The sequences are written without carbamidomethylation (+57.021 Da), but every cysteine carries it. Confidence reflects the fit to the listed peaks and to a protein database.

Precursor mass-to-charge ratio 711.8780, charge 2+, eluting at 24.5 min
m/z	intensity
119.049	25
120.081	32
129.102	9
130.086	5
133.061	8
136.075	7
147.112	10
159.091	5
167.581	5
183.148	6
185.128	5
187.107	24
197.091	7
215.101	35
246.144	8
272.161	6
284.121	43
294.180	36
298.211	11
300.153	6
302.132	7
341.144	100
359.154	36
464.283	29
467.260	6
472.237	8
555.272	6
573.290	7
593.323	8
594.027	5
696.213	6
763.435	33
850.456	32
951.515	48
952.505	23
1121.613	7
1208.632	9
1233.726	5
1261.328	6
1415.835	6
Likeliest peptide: (fo)-SVSGLTSGIEGLFK 0.85
Modified residues: formylation on the N-terminus
Formula: C63H103N15O22
Theoretical neutral mass: 1421.7402 Da
Mass error: +0.9 ppm
Bond coverage: 10 of 13
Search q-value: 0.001
Measured neutral mass: 1421.741 Da
Residues whose order the peaks leave open: S1-V2, G8-I9, G11-L12
Annotated peaks: 120.081 imm(F) | 129.102 y1-H2O | 130.086 y1-NH3 | 147.112 y1 | 187.107 a2 | 197.091 b2-H2O | 215.101 b2 | 284.121 b3-H2O | 294.180 y2 | 300.153 int(GIE) | 302.132 b3 | 341.144 b4-H2O | 359.154 b4 | 464.283 y4 | 467.260 y9-H2O++ | 472.237 b5 | 555.272 b6-H2O | 573.290 b6 | 593.323 y5 | 763.435 y7 | 850.456 y8 | 951.515 y9 | 1121.613 y11 | 1208.632 y12

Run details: Organisms in this study: Dictyostelium discoideum and Salmonella enterica subsp. enterica serovar Typhimurium str. 14028S. The sample: fraction: gel slice 6. Cleaved with trypsin. The peptide ions were fragmented by HCD; the mass spectrometer was Q Exactive.